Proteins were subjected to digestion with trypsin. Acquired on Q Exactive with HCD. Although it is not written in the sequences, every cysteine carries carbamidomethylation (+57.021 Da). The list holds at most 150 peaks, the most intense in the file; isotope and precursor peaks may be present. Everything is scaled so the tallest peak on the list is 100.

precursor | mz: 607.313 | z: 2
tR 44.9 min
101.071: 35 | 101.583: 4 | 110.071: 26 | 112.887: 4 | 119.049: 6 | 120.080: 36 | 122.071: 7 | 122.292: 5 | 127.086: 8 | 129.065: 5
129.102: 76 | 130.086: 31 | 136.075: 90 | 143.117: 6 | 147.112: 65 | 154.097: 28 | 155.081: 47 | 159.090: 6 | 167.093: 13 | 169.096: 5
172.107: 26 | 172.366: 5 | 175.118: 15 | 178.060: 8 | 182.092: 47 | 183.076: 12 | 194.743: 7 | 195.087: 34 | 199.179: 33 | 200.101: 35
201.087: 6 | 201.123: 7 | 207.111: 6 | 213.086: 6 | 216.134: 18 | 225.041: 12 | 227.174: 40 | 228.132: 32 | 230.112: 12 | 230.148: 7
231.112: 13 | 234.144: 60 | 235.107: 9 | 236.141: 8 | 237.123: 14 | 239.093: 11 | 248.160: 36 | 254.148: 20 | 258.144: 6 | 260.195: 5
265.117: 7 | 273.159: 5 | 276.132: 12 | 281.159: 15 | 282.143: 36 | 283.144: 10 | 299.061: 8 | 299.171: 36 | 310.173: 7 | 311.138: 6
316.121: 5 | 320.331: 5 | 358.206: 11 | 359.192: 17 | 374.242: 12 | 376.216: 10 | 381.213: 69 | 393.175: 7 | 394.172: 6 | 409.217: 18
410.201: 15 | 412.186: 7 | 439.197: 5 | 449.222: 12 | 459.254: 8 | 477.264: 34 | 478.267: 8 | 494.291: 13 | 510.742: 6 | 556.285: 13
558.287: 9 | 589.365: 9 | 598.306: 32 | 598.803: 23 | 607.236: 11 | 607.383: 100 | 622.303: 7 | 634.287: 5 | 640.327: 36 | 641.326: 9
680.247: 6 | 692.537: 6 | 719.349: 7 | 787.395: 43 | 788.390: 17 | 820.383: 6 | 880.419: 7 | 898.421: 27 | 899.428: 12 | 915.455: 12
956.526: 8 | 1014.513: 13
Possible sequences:
1. QAVQFYTQTK [0.99]
Calculated monoisotopic mass: 1212.6139 Da | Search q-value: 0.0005 | Neutral mass: 1212.611 Da | Residues whose order the peaks leave open: Q1-A2
Labelled peaks: 136.075 is Y immonium, 129.102 is y(1)-H2O, 147.112 is y(1), 182.092 is b(2)-H2O, 787.395 is y(6), 120.080 is F immonium, 248.160 is y(2), 282.143 is b(3)-NH3, 299.171 is b(3), 640.327 is y(5), 101.071 is a(1), 200.101 is b(2), 477.264 is y(4), 598.306 is precursor-H2O²⁺, 228.132 is internal VQ, 130.086 is y(1)-NH3, 898.421 is y(7)-NH3, 172.107 is a(2), 598.803 is precursor-H2O²⁺ 13C, 409.217 is b(4)-H2O, 359.192 is y(3)-NH3, 410.201 is b(4)-NH3, 281.159 is b(3)-H2O, 237.123 is internal YT-CO, 556.285 is b(5)-H2O, 1014.513 is y(8), 183.076 is b(2)-NH3, 449.222 is y(7)-H2O²⁺, 915.455 is y(7), 276.132 is internal QF, 230.112 is internal TQ, 899.428 is y(7)-NH3 13C, 358.206 is y(3)-H2O, 283.144 is internal FY-CO, 376.216 is y(3), 641.326 is y(5) 13C, 478.267 is y(4) 13C, 459.254 is y(4)-H2O, 412.186 is internal FYT, 265.117 is internal YT, 393.175 is internal YTQ, 719.349 is b(6)-H2O, 230.148 is y(2)-H2O, 394.172 is internal FYT-H2O, 311.138 is internal FY, 439.197 is internal QFY